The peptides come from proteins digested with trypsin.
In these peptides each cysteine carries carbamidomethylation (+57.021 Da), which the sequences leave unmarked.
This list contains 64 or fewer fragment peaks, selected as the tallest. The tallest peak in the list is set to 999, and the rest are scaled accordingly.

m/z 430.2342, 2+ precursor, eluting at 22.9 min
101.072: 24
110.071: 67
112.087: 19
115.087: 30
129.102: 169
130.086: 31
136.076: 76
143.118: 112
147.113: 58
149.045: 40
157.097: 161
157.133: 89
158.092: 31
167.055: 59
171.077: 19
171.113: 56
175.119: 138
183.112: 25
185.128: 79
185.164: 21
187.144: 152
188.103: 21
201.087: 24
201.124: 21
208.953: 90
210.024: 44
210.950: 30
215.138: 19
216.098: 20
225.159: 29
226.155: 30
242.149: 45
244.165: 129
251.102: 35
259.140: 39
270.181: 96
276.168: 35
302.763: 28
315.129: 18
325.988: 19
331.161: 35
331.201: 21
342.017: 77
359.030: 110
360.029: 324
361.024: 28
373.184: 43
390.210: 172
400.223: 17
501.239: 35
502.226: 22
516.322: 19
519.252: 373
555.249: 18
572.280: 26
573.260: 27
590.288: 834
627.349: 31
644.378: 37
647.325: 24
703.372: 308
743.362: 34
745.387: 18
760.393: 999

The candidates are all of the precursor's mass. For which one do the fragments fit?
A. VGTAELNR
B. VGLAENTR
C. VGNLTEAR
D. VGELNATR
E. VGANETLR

B
Number of matched b and y ions: 4 for A, 9 for B, 4 for C, 5 for D and 4 for E.

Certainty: near certain, 99%
Fragment assignments: [(760.393, "y7"), (590.288, "y5"), (519.252, "y4"), (703.372, "y6"), (390.210, "y3"), (129.102, "a2"), (157.097, "b2"), (175.119, "y1"), (143.118, "int. GL-CO"), (270.181, "b3"), (157.133, "int. LA-CO"), (185.128, "int. LA"), (171.113, "int. GL"), (242.149, "int. GLA"), (373.184, "y3-NH3"), (259.140, "y2-NH3"), (276.168, "y2"), (501.239, "y4-H2O"), (743.362, "y7-NH3"), (158.092, "y1-NH3"), (573.260, "y5-NH3"), (572.280, "y5-H2O"), (201.087, "int. AE"), (502.226, "y4-NH3"), (188.103, "int. NT-CO"), (216.098, "int. NT"), (112.087, "immonium R-NH3"), (315.129, "int. AEN")]